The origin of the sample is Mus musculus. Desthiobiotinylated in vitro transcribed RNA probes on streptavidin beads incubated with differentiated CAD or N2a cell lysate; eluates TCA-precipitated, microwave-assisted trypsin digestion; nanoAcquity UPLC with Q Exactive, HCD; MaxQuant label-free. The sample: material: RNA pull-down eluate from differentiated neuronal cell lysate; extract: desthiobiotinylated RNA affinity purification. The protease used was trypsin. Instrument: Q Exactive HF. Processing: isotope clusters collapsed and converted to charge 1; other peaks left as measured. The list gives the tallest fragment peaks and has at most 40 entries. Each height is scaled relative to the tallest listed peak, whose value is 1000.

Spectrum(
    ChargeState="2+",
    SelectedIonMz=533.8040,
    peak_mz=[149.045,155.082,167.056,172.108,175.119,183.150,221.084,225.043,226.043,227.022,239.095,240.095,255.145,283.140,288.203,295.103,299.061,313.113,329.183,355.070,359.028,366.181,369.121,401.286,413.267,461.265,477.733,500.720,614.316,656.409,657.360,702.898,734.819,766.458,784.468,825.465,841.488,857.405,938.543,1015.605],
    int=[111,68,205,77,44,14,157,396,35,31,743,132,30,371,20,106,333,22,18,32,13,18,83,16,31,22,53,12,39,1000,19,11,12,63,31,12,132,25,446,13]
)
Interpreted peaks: 155.082 (int PG), 175.119 (y1), 255.145 (a4), 283.140 (b4), 288.203 (y2), 401.286 (y3), 461.265 (y9-NH3^2), 656.409 (y6), 766.458 (y7-H2O), 784.468 (y7), 841.488 (y8), 938.543 (y9)
Call: GAPGQPGTILR
Confidence: firm
Mods: none
Elemental formula: C46H79N15O14
Error: +0.3 ppm
Bond coverage: 7 of 10
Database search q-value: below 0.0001
Protein match: Host cell factor 1 (Hcfc1, Q61191)
Position in protein: 837-847
Taxon: Mus musculus
Residues whose order the peaks leave open: G1-A2, P6-T8